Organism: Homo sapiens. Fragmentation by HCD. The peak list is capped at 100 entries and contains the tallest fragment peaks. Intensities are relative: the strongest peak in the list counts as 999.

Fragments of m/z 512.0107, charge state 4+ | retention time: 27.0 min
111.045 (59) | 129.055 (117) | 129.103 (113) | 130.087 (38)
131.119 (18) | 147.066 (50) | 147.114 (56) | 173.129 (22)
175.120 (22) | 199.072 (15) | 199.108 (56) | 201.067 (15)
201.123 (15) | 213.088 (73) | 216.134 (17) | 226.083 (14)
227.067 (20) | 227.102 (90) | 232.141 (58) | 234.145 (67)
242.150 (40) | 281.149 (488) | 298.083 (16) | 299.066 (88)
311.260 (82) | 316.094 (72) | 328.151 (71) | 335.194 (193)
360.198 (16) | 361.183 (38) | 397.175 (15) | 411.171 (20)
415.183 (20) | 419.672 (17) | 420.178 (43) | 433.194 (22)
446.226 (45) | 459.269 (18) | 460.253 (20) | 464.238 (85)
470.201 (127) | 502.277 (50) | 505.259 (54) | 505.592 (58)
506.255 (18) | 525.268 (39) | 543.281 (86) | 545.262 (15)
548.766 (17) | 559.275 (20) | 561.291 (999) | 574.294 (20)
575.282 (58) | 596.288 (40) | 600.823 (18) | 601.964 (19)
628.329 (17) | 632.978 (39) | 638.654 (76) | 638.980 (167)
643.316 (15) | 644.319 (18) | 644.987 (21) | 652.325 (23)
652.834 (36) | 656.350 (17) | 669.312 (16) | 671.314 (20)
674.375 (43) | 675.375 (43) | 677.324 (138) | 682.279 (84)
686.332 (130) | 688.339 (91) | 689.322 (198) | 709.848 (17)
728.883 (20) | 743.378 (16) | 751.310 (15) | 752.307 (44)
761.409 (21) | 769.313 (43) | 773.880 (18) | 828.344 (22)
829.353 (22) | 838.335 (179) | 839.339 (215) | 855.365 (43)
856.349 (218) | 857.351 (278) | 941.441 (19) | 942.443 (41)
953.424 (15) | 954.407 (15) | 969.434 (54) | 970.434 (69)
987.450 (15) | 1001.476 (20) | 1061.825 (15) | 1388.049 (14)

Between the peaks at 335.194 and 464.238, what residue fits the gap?
The spacing comes out at 129.044. That corresponds to glutamate (E), residue mass 129.043.

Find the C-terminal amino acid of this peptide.
Lysine (K)

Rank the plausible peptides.
LQEKENSRPDSSLPETSK - 99%

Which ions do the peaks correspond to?
129.103 is y1-H2O, 130.087 is y1-NH3, 147.114 is y1, 216.134 is y2-H2O, 234.145 is y2, 242.150 is b2, 281.149 is y5++, 328.151 is internal-PET, 335.194 is y3, 415.183 is internal-PETS, 446.226 is y4-H2O, 464.238 is y4, 543.281 is y5-H2O, 561.291 is y5, 601.964 is y16+++, 628.329 is b5, 652.325 is y12++, 674.375 is y6, 677.324 is b12-H2O++, 686.332 is b12++, 761.409 is y7, 773.880 is y14++, 941.441 is b17-NH3++

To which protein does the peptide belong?
DNA repair protein XRCC4 (XRCC4, Q13426), residues 293 to 310.

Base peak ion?
The m/z 561.291 peak is y5, meaning the last 5 residues (PETSK), charge 1+.